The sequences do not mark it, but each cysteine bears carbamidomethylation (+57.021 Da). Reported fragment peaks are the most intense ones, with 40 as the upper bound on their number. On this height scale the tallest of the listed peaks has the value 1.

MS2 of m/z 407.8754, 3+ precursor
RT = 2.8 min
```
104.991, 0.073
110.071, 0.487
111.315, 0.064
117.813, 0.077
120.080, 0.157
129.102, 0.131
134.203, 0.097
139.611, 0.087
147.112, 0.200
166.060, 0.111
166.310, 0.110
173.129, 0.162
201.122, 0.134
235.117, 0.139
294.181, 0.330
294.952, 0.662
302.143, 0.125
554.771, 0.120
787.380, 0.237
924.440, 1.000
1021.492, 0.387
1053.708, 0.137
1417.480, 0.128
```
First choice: ISPHNNQHFK [0.99]
Mods: none | Chemical formula: C54H80N18O15 | Matched intensity: 68% | Bonds covered: 6 of 9 | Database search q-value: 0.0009 | Order not fixed by the main ion series: N5-H8
Assignments:
immonium H: 110.071
immonium F: 120.080
y1-H2O: 129.102
y1: 147.112
a2: 173.129
b2: 201.122
internal PH: 235.117
y2: 294.181
y9++: 554.771
y6: 787.380
y7: 924.440
y8: 1021.492

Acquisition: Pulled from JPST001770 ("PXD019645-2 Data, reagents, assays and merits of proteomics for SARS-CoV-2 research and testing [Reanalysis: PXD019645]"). The proteins were cleaved with trypsin. The data come from Orbitrap Fusion Lumos.